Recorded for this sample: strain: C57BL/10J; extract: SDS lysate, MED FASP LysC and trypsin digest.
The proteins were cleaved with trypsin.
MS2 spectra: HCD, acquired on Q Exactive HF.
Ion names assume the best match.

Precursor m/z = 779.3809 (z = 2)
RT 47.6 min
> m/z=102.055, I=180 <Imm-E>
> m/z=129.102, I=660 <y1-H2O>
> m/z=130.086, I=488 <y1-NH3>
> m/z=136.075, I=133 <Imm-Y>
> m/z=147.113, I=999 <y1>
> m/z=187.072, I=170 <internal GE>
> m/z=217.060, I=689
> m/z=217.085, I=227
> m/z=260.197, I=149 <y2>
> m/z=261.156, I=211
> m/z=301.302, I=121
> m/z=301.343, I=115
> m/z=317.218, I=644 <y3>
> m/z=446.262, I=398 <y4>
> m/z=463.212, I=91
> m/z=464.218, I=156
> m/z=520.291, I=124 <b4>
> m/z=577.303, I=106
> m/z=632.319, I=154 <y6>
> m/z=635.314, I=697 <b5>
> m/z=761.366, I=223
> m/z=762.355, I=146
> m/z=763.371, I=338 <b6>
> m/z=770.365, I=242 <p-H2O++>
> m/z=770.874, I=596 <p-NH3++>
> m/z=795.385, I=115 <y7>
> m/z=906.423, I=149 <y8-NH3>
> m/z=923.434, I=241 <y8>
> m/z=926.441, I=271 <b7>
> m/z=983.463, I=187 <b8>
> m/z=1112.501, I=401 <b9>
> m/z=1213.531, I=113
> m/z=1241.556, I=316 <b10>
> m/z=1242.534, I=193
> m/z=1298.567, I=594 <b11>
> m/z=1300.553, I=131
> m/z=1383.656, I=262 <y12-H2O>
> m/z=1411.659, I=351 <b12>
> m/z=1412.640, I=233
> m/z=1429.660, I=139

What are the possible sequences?
RSLYDQYGEEGLK
ID confidence: 99%

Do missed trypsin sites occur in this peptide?
No cut occurred after R1, so the count is 1.

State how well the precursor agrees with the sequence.
Referenced to the computed m/z of 779.3808, the error is +0.1 ppm.

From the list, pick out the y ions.
y1, y2, y3, y4, y6, y7 and y8.

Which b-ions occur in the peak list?
b4, b5, b6, b7, b8, b9, b10, b11 and b12.